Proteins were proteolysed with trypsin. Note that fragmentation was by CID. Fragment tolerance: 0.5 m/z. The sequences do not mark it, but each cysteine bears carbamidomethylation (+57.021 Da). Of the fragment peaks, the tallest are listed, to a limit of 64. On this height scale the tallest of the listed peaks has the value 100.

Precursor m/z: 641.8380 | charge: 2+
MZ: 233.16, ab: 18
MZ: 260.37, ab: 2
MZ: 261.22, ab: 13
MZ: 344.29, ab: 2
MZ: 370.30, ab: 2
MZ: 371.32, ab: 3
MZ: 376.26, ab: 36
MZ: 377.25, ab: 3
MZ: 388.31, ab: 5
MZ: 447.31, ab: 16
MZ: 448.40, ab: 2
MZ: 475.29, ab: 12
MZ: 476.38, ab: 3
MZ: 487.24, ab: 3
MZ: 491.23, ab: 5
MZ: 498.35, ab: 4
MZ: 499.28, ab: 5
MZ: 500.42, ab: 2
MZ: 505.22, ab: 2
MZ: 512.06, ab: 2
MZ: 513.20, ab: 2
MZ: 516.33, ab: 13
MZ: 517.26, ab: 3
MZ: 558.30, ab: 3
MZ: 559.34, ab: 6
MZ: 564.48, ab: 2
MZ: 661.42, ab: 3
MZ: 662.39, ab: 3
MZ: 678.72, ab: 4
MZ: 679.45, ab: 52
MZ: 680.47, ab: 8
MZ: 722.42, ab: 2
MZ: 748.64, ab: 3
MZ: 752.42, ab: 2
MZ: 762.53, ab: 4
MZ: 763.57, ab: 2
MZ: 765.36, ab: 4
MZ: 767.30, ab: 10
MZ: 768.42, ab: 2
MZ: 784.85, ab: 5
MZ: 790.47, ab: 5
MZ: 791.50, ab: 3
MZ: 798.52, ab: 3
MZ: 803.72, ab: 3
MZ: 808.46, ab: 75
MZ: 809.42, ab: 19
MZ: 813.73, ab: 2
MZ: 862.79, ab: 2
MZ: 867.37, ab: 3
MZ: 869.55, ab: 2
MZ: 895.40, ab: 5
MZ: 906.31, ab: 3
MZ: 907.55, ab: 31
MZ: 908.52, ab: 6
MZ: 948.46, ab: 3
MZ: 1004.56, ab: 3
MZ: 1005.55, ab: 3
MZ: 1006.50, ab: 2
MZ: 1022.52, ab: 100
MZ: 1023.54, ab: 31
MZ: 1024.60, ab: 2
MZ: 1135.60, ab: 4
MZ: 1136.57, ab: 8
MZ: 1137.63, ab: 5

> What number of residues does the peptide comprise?
10 residues long.

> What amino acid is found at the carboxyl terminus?
Lysine, K.

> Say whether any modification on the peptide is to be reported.
No, nothing to report.

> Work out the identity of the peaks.
233.16 a2, 260.37 y2, 261.22 b2, 370.30 y3-H2O, 371.32 y3-NH3, 376.26 b3, 377.25 b3 13C, 388.31 y3, 447.31 a4, 475.29 b4, 476.38 b4 13C, 498.35 y4-H2O, 499.28 y4-NH3, 500.42 y4-NH3 13C, 516.33 y4, 517.26 y4 13C, 661.42 y5-H2O, 662.39 y5-NH3, 679.45 y5, 680.47 y5 13C, 767.30 b6, 768.42 b6 13C, 790.47 y6-H2O, 808.46 y6, 809.42 y6 13C, 895.40 b7, 907.55 y7, 908.52 y7 13C, 1004.56 y8-H2O, 1022.52 y8, 1135.60 y9, 1136.57 b9, 1137.63 b9 13C

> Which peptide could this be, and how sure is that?
FLDVEYQQLK (prob. 0.99)

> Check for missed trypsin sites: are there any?
Zero.